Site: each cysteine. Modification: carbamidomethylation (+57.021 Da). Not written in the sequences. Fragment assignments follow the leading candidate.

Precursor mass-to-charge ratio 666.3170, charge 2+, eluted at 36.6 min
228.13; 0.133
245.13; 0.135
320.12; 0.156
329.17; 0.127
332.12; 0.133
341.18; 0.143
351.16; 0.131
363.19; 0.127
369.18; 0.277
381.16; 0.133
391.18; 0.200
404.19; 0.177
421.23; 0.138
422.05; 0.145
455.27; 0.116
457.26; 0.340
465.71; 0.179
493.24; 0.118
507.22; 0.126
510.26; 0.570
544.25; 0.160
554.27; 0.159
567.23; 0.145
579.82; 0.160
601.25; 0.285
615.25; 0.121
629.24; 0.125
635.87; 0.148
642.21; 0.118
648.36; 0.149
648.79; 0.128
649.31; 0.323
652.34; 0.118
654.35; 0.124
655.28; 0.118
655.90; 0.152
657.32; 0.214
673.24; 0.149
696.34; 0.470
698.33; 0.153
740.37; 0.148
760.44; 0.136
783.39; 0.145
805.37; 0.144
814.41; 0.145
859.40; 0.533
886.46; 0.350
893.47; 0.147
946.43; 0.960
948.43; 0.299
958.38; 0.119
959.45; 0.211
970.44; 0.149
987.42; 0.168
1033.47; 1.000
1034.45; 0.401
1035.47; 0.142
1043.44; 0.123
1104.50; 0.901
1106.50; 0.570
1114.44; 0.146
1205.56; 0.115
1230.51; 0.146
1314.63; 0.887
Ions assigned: y3 363.19; y4 510.26; y5 696.34; y6 859.40; y7 946.43; y8 1033.47; y9 1104.50; b2 228.13; y10-NH3²⁺ 601.25; b4-NH3 369.18; b7-NH3 805.37; precursor-H2O²⁺ 657.32
Top hit: LNASSYWFSEK
Assignment confidence: firm
Molecular formula: C62H86N14O19
Monoisotopic mass: 1330.6194 Da
Precursor error: +0.1 ppm
Cleavages seen: 7 of 10
Neutral mass: 1330.619 Da
Residues the ladder does not order: L1-N2, S9-K11

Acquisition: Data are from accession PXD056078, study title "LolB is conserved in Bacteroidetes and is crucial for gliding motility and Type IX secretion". Taxon: Flavobacterium johnsoniae. Cleaved with trypsin. The peptides were measured on timsTOF Pro.